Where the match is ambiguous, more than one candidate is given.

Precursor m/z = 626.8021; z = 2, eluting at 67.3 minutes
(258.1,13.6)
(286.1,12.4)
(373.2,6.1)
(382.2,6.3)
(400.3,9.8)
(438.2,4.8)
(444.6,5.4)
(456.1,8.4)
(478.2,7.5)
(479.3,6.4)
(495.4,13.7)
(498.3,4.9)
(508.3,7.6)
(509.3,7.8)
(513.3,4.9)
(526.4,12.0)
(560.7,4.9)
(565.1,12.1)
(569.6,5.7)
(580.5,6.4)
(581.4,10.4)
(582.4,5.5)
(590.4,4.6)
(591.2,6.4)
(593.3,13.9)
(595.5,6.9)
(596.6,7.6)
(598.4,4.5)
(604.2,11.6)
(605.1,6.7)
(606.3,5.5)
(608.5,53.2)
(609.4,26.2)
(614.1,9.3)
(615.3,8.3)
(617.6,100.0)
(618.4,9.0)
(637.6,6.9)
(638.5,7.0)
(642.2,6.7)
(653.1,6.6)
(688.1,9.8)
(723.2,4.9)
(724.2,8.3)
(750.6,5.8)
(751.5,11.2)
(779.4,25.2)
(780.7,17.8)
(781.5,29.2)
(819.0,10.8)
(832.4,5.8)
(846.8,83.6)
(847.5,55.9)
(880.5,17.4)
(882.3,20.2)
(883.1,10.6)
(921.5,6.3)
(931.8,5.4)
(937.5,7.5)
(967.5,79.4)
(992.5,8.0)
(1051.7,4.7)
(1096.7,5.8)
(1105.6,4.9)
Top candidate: [Carbamidomethyl]-VESTWNFANK
Est. probability: 80%
Not ruled out: nothing close
Precursor neutral mass: 1251.590 Da
Assignments:
p-H2O++ 617.6
y8 967.5
y6 779.4
y7 880.5
y5 593.3
a2 258.1
b2 286.1
b4-H2O 456.1
b8 992.5
y4 479.3
b7 921.5
b3 373.2
y9 1096.7

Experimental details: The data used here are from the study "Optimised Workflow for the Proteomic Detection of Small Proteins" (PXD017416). Material from Bacillus subtilis subsp. subtilis str. 168 was analysed. Experimental condition: strain: 168 trp+; material: cells; extract: trypsin digest; method: LTQ Orbitrap Elite, CID. Proteins were digested with trypsin. Frag. method: CID. Low-resolution MS/MS; allow 0.5 m/z on fragment masses.